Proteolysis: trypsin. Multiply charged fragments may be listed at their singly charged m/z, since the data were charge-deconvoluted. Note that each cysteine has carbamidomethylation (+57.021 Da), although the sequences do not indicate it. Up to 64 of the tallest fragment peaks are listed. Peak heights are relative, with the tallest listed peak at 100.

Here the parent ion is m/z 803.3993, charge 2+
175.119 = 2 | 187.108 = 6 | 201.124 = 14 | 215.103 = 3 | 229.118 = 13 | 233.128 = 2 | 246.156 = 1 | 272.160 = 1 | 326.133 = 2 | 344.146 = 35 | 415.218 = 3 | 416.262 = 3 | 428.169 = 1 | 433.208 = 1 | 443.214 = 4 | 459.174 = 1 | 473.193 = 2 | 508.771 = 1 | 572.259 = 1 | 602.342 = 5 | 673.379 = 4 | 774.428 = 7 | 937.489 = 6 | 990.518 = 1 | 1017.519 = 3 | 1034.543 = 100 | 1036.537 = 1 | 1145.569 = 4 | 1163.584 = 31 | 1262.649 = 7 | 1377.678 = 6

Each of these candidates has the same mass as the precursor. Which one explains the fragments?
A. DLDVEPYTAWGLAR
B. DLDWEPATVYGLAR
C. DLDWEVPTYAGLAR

Candidate A: DLDVEPYTAWGLAR.

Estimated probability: 99%
Annotation: 175.119 (y1+); 246.156 (y2+); 416.262 (y4+); 602.342 (y5+); 673.379 (y6+); 774.428 (y7+); 937.489 (y8+); 1034.543 (y9+); 1163.584 (y10+); 1262.649 (y11+); 1377.678 (y12+); 229.118 (b2+); 344.146 (b3+); 443.214 (b4+); 572.259 (b5+); 1017.519 (y9-NH3+); 508.771 (y9-H2O++); 1145.569 (y10-H2O+); 326.133 (b3-H2O+); 201.124 (a2+); 415.218 (a4+); 187.108 (internal-DV-CO); 215.103 (internal-DV); 433.208 (internal-PYTA)